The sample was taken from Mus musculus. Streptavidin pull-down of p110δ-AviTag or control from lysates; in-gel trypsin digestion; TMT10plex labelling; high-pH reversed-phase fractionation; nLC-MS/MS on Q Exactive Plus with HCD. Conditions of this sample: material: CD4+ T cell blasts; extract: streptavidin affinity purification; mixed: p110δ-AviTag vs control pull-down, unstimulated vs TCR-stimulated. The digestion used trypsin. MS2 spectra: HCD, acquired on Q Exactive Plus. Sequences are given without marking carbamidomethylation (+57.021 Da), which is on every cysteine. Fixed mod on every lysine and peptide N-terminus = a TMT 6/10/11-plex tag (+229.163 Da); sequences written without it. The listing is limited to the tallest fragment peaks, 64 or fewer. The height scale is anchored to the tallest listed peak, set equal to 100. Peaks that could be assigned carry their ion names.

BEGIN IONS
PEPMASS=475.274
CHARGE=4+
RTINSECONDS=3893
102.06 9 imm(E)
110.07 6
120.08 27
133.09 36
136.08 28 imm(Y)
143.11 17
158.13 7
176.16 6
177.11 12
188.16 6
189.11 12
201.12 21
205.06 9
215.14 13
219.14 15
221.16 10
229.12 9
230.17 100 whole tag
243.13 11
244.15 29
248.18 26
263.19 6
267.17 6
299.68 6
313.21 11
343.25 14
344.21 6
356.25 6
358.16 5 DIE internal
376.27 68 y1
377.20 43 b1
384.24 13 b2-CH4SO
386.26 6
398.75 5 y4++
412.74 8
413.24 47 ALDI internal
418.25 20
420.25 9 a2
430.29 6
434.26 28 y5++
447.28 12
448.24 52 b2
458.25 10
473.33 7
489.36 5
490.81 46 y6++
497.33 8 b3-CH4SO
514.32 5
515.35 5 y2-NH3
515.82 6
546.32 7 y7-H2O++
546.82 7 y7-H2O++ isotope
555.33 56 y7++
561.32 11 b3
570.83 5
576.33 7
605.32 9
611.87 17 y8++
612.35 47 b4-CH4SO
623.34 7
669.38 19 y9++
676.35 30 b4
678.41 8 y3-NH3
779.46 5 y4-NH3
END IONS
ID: M[+15.9949]ALDIEIATYRK (prob. 0.99)
Mods: oxidation on M1
Explained intensity: 60%
Bond coverage: 9 of 11
Stretches of unproven order: T9-R11